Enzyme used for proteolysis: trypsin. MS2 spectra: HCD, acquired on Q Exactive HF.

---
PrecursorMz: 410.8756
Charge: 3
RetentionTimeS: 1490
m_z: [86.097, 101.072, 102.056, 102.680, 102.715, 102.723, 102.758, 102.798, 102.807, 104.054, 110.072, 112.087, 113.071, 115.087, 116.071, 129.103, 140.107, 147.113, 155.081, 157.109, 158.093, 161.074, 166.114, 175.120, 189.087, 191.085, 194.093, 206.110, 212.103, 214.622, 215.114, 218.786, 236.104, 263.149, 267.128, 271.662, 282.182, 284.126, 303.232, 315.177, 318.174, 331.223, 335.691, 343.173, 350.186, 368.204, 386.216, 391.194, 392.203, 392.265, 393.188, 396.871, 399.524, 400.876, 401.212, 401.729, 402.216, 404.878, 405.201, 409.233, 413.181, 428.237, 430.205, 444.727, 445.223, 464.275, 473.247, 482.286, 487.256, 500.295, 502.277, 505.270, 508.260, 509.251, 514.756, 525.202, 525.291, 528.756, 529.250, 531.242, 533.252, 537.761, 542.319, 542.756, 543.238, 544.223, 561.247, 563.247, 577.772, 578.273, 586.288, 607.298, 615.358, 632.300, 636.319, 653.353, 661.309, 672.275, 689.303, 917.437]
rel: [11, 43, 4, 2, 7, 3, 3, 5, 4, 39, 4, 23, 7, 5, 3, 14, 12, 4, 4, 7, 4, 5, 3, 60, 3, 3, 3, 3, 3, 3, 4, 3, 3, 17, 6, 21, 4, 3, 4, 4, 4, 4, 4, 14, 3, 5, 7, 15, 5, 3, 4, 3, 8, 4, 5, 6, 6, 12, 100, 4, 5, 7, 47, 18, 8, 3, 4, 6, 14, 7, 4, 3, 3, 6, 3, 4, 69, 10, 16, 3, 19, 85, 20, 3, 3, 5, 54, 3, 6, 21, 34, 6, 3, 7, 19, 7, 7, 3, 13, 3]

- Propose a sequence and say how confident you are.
  #1 RGESMQPNRR, probability 99%

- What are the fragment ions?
  Imm-Q = 101.072, Imm-E = 102.056, Imm-M = 104.054, Imm-R-NH3 = 112.087, y1-H2O+ = 157.109, y1-NH3+ = 158.093, y2++ = 166.114, y1+ = 175.120, internal-PN = 212.103, y3-NH3++ = 214.622, y4-NH3++ = 263.149, y4++ = 271.662, a3+ = 315.177, y2+ = 331.223, y5++ = 335.691, b3+ = 343.173, internal-PNR = 368.204, y6++ = 401.212, precursor-NH3+++ = 405.201, b4-NH3+ = 413.181, y3-NH3+ = 428.237, b4+ = 430.205, y7++ = 444.727, y8++ = 509.251, y4-NH3+ = 525.291, b9++ = 528.756, y9-NH3++ = 529.250, a5+ = 533.252, y9++ = 537.761, y4+ = 542.319, b5-H2O+ = 543.238, b5-NH3+ = 544.223, b5+ = 561.247, y5-NH3+ = 653.353, a6+ = 661.309, b6-NH3+ = 672.275, b6+ = 689.303

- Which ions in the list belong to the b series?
  b3, b4, b5, b6 and b9.